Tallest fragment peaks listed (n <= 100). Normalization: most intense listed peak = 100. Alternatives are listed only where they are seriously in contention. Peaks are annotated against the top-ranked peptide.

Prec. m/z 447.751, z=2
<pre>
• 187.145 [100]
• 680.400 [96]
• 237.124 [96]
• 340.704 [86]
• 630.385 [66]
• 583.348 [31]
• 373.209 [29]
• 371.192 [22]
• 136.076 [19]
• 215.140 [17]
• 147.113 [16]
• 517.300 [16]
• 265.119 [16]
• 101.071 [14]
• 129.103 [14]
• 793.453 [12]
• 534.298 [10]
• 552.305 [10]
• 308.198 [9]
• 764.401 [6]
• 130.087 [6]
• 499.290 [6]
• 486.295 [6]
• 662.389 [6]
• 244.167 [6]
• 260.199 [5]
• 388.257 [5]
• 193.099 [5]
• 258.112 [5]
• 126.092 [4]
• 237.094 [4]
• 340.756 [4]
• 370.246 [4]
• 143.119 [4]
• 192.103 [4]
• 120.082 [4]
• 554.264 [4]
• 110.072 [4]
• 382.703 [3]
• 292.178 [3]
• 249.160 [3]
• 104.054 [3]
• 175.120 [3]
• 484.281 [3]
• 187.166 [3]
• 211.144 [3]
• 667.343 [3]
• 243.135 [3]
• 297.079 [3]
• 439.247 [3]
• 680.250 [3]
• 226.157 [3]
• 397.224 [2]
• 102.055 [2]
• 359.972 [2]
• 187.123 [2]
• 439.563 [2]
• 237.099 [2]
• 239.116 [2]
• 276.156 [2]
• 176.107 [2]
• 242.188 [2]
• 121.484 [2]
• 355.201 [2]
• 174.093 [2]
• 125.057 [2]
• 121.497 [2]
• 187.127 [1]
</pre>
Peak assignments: 147.113 -> y1 +K, 260.199 -> y2 +I, 388.257 -> y3 +Q, 517.300 -> y4 +E, 630.385 -> y5 +L, 793.453 -> y6 +Y, 397.224 -> y6++, 265.119 -> b2 +TY, 129.103 -> y1-H2O, 130.087 -> y1-NH3, 242.188 -> y2-H2O, 370.246 -> y3-H2O, 499.290 -> y4-H2O, 237.124 -> a2, 371.192 -> internal LEQ, 484.281 -> internal LEQI, 101.071 -> imm(Q), 102.055 -> imm(E), 136.076 -> imm(Y)
Best hit: TYLEQIK
Conf.: very strong, 99%
Modified residues: none
Chemical formula: C41H67N9O13
Explained intensity: 39%
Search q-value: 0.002
Specificity: one end was not made by the enzyme
Order not fixed by the main ion series: none

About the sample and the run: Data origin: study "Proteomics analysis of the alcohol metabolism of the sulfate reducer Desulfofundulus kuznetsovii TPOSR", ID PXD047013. The sample is from Desulfofundulus sp. TPOSR. The sample was digested using trypsin. The instrument was Orbitrap Exploris 480, and the fragmentation method was HCD.